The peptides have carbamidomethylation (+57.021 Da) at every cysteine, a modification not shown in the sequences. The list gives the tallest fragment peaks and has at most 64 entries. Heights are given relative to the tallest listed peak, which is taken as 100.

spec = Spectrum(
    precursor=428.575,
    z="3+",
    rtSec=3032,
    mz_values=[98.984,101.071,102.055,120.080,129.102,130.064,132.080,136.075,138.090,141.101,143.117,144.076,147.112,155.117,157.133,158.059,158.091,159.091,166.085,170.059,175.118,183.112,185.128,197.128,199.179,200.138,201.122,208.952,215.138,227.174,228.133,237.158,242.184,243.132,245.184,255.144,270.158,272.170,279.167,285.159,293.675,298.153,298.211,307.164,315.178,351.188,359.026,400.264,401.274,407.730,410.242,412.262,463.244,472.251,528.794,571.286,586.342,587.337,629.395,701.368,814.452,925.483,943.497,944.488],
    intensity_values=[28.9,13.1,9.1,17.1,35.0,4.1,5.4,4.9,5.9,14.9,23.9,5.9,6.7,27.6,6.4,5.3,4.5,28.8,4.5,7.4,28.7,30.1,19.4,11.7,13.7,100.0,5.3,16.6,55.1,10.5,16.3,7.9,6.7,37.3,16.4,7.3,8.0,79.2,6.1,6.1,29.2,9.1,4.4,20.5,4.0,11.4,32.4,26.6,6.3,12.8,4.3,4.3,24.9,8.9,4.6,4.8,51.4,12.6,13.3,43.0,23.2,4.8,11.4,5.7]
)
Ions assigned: imm(E) 102.055; y1-17 158.091; imm(W) 159.091; y1 175.118; int. LL-28 199.179; a2 200.138; int. LE-28 215.138; int. LL 227.174; b2 228.133; int. LE 243.132; y2-17 255.144; y2 272.170; y4-17^2+ 285.159; y4^2+ 293.675; int. WK 315.178; y5^2+ 351.188; y3 400.264; y6^2+ 407.730; y7-18^2+ 463.244; y7^2+ 472.251; y8^2+ 528.794; y4 586.342; y5 701.368; y6 814.452; y7-18 925.483; y7 943.497
What it could be:
#1 NLLEIDWKPR (prob. 0.99)
PTMs: none | Calculated mass: 1282.7034 Da | Intensity explained: 59% | Protein's organism: Phaeodactylum tricornutum | Measured neutral mass: 1282.703 Da

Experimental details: This sample is of Phaeodactylum tricornutum origin. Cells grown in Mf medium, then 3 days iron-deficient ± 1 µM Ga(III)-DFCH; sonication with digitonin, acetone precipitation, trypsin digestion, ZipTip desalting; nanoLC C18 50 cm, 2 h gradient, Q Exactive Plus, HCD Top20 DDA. Sample conditions: material: cells. The sample was digested using trypsin. The spectra were recorded on Q Exactive Plus.